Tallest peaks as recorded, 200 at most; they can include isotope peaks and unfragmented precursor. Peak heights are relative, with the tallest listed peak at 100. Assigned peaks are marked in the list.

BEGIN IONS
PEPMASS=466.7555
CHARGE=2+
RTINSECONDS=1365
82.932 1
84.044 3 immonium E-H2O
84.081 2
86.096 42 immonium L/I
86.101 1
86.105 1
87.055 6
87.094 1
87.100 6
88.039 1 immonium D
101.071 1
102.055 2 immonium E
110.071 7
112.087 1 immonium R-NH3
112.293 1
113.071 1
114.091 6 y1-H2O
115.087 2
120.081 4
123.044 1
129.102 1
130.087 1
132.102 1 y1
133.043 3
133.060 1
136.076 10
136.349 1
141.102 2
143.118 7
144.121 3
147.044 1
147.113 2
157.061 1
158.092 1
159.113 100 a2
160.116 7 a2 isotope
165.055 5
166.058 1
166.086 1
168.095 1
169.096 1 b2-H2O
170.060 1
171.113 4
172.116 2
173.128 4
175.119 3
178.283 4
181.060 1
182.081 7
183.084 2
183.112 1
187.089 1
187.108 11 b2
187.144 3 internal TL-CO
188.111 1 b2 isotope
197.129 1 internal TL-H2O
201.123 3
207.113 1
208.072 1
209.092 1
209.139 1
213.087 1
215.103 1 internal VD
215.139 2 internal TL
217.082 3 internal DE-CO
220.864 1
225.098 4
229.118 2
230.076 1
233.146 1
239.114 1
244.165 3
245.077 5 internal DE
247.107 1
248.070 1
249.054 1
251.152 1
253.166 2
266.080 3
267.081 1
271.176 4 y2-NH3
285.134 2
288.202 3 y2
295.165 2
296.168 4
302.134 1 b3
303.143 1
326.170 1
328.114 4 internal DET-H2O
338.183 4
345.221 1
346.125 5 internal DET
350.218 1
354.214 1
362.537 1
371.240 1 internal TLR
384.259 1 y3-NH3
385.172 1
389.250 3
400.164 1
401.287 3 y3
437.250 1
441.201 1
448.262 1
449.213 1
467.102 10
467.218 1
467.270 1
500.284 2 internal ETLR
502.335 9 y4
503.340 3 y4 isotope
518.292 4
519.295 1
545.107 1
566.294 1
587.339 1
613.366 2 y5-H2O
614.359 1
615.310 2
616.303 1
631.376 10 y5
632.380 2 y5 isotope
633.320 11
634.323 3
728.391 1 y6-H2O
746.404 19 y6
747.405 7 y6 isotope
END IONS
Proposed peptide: SVDETLRL (confidence 99%)
PTMs: none; Chemical formula: C39H69N11O15; Monoisotopic mass: 931.4975 Da; Precursor error: -1.1 ppm; Explained intensity: 58%; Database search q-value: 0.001; Neutral mass: 931.496 Da; Order not fixed by the main ion series: S1-V2

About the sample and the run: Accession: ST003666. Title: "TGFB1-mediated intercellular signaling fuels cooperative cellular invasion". Source organism: Homo sapiens. Conditioned media from leader and follower cultures; label-free LC-MS/MS proteomics on Orbitrap Fusion Lumos, searched against human UniProtKB/Swiss-Prot. The enzyme used for digestion was trypsin. Acquisition: HCD on Thermo Orbitrap Fusion Lumos Tribrid.